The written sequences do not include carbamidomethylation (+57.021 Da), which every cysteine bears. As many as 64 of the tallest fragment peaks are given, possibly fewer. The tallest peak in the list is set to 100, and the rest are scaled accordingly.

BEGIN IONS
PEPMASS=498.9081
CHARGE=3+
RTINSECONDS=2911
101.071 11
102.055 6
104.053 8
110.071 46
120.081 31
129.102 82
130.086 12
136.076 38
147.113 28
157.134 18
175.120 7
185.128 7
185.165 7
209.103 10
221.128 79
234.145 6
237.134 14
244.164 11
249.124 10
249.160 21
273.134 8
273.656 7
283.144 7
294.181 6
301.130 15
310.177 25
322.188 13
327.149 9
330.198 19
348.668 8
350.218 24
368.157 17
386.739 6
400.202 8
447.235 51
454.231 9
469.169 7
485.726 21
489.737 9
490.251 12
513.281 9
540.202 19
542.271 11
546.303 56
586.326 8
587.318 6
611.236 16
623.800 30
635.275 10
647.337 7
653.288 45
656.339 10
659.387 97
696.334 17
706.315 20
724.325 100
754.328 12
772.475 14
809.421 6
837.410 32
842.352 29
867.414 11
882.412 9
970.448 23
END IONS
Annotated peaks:
120.081	Imm-F
129.102	y1-H2O
130.086	y1-NH3
136.076	Imm-Y
147.113	y1
221.128	a2
234.145	y2
249.124	b2
454.231	y4
485.726	y9^2
542.271	y10^2
623.800	y11^2
653.288	y6-NH3
842.352	y8
970.448	y9
Rank 1: TFYLKGDTDGYSK
Probability correct: 99%
Monoisotopic mass: 1493.7038 Da
Precursor mass error: -0.9 ppm
Matched intensity: 34%
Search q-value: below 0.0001
Probably co-isolated: IAHTDDAILVHYK, charge 3, m/z 499.27; its peaks: b2 185.128, y2 310.177, b3 322.188, y3 447.235, y4 546.303, y5 659.387, b7 724.325, y6 772.475, b8 837.410

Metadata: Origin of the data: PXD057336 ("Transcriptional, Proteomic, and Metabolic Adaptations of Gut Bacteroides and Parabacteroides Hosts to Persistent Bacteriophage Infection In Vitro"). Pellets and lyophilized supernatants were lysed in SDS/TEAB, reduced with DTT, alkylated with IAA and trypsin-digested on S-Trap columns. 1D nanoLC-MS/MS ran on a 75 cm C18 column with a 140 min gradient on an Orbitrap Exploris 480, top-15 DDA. Proteolytic enzyme: trypsin. Mass spectrometer Orbitrap Exploris 480, fragmentation HCD.